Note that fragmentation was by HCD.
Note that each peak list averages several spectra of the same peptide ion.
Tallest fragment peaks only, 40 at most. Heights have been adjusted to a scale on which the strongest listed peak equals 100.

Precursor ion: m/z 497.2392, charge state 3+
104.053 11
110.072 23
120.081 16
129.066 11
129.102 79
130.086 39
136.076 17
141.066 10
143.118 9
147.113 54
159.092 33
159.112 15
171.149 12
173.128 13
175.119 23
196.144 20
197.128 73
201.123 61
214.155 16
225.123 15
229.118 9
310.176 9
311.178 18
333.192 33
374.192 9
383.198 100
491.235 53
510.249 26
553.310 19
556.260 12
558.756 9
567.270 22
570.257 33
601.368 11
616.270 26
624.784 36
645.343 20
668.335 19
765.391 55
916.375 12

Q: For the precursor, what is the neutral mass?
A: 1488.696 Da, where the mass equals 3 times (m/z − 1.00728).

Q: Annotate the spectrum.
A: 129.102 = y1-18; 130.086 = y1-17; 147.113 = y1; 159.092 = immonium W; 214.155 = a2; 225.123 = b2-17; 333.192 = y2; 374.192 = y5^2; 491.235 = parent-18^3; 510.249 = y8^2; 558.756 = y9-17^2; 567.270 = y9^2; 570.257 = b10-18^2; 616.270 = y10-17^2; 624.784 = y10^2

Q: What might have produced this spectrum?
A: QLDNGQSREEWK
Assignment confidence: 99%
Competing matches: nothing close

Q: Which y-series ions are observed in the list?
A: y1, y2, y5, y8, y9 and y10.

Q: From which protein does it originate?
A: Aspartate-semialdehyde dehydrogenase (asd, P0A9Q9), residues 233 to 244.

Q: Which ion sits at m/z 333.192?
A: m/z 333.192: y2, the last 2 residues (WK), charge 1+.